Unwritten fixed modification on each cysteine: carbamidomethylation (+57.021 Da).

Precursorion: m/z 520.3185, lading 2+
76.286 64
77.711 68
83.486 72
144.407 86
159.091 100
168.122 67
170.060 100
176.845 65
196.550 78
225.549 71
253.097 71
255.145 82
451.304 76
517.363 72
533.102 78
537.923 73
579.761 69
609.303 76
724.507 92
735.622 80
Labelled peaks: immonium W at 159.091; y(2)-NH3 at 255.145; y(6) at 724.507
Proposed sequence: WELILLPR
Probability: 0.60
Runners-up: something unlisted 0.40
Precursor neutral mass: 1038.622 Da

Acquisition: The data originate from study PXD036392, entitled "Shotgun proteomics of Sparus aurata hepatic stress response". The material is from Sparus aurata. Recorded for this sample: material: liver; trial: net handling; time: 45 days. The protein sample was treated with trypsin for digestion. Note that the instrument was Q Exactive.